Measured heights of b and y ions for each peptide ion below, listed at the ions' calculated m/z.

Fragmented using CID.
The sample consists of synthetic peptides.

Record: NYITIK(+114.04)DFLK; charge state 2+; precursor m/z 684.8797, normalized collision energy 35
260.20 30 y2
278.11 190 b2
391.20 420 b3
407.27 70 y3
439.26 20 y6^2+
489.78 30 y7^2+
492.25 100 b4
522.29 210 y4
546.33 190 y8^2+
605.33 60 b5
627.86 260 y9^2+
764.43 420 y5
847.47 70 b6
877.51 260 y6
962.49 50 b7
978.56 999 y7
1091.65 490 y8
1109.56 30 b8
1222.65 100 b9

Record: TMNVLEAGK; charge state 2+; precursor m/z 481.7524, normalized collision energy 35
204.13 20 y2
233.10 220 b2
275.17 40 y3
347.14 60 b3
365.71 10 y7^2+
404.21 120 y4
431.23 20 y8^2+
446.21 130 b4
517.30 250 y5
559.29 30 b5
616.37 120 y6
688.33 30 b6
730.41 999 y7
759.37 20 b7
861.45 20 y8

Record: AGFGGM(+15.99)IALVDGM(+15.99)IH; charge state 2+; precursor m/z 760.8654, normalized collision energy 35
269.16 30 y2
333.16 20 b4
390.18 20 b5
416.20 20 y3
473.22 430 y4
537.21 120 b6
566.28 30 y10^2+
588.24 849 y5
594.79 20 y11^2+
623.30 110 y12^2+
650.30 310 b7
687.31 749 y6
696.84 350 y13^2+
721.33 320 b8
725.35 80 y14^2+
800.40 689 y7
834.42 340 b9
871.43 999 y8
933.49 519 b10
984.52 350 y9
1048.51 240 b11
1105.53 20 b12
1131.55 90 y10
1188.58 80 y11
1245.60 70 y12
1252.57 40 b13
1365.65 100 b14

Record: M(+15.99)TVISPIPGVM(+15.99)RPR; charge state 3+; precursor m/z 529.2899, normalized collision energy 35
175.12 20 y1
249.09 100 b2
288.16 90 y4^2+
348.16 110 b3
414.73 40 y7^2+
461.24 60 b4
471.27 20 y8^2+
519.80 300 y9^2+
548.27 20 b5
563.31 270 y10^2+
619.86 999 y11^2+
669.39 380 y12^2+
719.91 50 y13^2+

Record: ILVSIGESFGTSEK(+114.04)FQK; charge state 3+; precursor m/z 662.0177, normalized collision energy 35
227.18 90 b2
326.24 40 b3
413.28 20 b4
422.24 10 y3
491.25 20 y7^2+
519.76 20 y8^2+
526.36 30 b5
583.38 10 b6
593.30 20 y9^2+
701.34 60 y11^2+
712.42 10 b7
729.85 280 y12^2+
781.91 20 b14^2+
786.39 120 y13^2+
799.46 20 b8
829.90 539 y14^2+
855.44 40 b15^2+
879.44 999 y15^2+
880.45 579 y6
919.47 10 b16^2+
935.98 100 y16^2+
1038.52 20 y8

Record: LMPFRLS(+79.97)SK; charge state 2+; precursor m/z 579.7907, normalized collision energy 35
234.14 20 y2
245.13 60 b2
401.14 30 y3
409.20 629 y6^2+
457.73 999 y7^2+
489.25 40 b4
514.23 60 y4
523.25 60 y8^2+
645.35 20 b5
670.33 40 y5
758.44 30 b6
817.40 40 y6
914.45 230 y7

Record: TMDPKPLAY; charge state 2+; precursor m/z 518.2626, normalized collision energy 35
182.08 160 y1
233.10 270 b2
253.12 60 y2
296.18 20 y5^2+
348.12 340 b3
402.22 30 y7^2+
427.73 80 b8^2+
463.26 30 y4
467.74 20 y8^2+
573.27 20 b5
591.35 30 y5
688.40 649 y6
783.41 100 b7
803.43 999 y7
854.44 410 b8

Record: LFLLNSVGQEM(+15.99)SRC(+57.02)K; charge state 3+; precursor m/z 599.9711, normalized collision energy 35
261.16 150 b2
374.24 70 b3
487.33 30 b4
506.22 40 y8^2+
555.76 40 y9^2+
656.29 220 y11^2+
712.83 310 y12^2+
769.38 999 y13^2+
842.91 90 y14^2+
844.49 30 b8

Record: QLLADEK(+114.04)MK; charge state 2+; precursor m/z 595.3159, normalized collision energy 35
242.15 230 b2
278.15 110 y2
325.17 20 y4^2+
355.23 360 b3
382.68 20 y5^2+
418.20 120 y6^2+
426.27 120 b4
456.74 70 b7^2+
474.74 430 y7^2+
520.29 290 y3
522.26 20 b8^2+
531.29 240 y8^2+
541.30 260 b5
649.33 589 y4
670.34 170 b6
764.36 969 y5
835.40 999 y6
912.48 70 b7
948.48 799 y7
1043.52 190 b8
1061.57 50 y8

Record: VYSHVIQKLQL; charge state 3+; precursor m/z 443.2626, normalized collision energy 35
260.16 10 y2
263.14 110 b2
293.65 20 b5^2+
350.17 30 b3
371.74 30 y6^2+
414.22 20 b7^2+
421.28 20 y7^2+
487.23 40 b4
489.81 40 y8^2+
501.34 30 y4
533.32 929 y9^2+
586.30 40 b5
598.84 70 b10^2+
614.86 999 y10^2+
629.40 110 y5
742.48 50 y6
841.55 20 y7

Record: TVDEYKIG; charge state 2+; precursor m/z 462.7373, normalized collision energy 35
189.12 30 y2
201.12 290 b2
316.15 40 b3
317.22 30 y3
362.68 20 y6^2+
412.21 20 y7^2+
425.22 80 b7^2+
445.19 80 b4
480.28 70 y4
608.26 20 b5
609.32 60 y5
724.35 999 y6
736.35 80 b6
849.44 10 b7

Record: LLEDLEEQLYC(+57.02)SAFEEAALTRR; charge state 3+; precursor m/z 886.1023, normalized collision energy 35
356.22 20 b3
471.24 70 b4
546.79 20 y9^2+
582.31 30 y10^2+
584.33 80 b5
625.83 80 y11^2+
705.84 220 y12^2+
713.37 80 b6
787.38 629 y13^2+
842.41 80 b7
843.92 400 y14^2+
907.95 480 y15^2+
970.47 50 b8
972.47 839 y16^2+
1036.99 969 y17^2+
1083.56 80 b9
1093.53 330 y18^2+
1151.04 619 y19^2+
1215.57 999 y20^2+
1246.62 30 b10
1272.11 50 y21^2+

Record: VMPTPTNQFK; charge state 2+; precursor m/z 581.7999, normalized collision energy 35
231.12 30 b2
466.75 999 y8^2+
532.27 20 y9^2+
734.38 90 y6
932.48 180 y8